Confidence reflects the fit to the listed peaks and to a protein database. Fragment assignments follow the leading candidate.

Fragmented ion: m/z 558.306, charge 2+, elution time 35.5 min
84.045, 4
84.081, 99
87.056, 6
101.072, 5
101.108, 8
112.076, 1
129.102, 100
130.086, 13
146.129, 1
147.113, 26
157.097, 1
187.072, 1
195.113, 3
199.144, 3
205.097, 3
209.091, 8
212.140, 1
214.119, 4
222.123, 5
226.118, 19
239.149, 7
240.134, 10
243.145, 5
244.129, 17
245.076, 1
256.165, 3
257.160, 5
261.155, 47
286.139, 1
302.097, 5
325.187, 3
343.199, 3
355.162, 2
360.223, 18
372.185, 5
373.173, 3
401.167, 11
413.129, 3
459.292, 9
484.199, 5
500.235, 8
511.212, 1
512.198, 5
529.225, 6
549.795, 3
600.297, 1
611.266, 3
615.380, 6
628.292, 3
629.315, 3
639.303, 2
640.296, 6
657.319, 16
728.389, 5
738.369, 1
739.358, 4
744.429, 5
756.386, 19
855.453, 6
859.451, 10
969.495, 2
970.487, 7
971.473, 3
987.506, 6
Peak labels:
  84.05 E-H2O immonium
  84.08 K-NH3 immonium
  87.06 N immonium
  101.07 Q immonium
  101.11 a1
  129.10 y1-H2O
  130.09 y1-NH3
  147.11 y1
  157.10 int(GV)
  187.07 int(EG)
  199.14 int(VV)
  214.12 int(VN)
  239.15 b2-H2O
  240.13 b2-NH3
  243.15 y2-H2O
  244.13 y2-NH3
  245.08 int(DE)
  256.17 int(GVV)
  257.16 b2
  261.16 y2
  286.14 int(EGV)
  302.10 int(DEG)
  343.20 y3-NH3
  355.16 b3-NH3
  360.22 y3
  372.19 b3
  401.17 int(DEGV)
  459.29 y4
  484.20 b4-NH3
  549.80 p-NH3^2
  615.38 y6
  639.30 b6-H2O
  640.30 b6-NH3
  657.32 b6
  728.39 a7
  738.37 b7-H2O
  739.36 b7-NH3
  744.43 y7
  756.39 b7
  855.45 b8
  859.45 y8
  969.50 b9
  970.49 y9-NH3
  987.51 y9
Rank 1: KQDEGVVVNK (99%)
Modifications: none
Chemical formula: C47H82N14O17
Monoisotopic mass: 1114.5982 Da
Matched intensity: 86%
Bonds covered: 8 of 9
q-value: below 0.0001

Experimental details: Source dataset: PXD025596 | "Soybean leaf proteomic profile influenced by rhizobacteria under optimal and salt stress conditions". Species sampled: Glycine max. Experimental condition: material: leaf; setting: growth chamber, vermiculite; time: 28 days after planting. Digested with trypsin. The mass spectrometer used for acquisition was Q Exactive HF.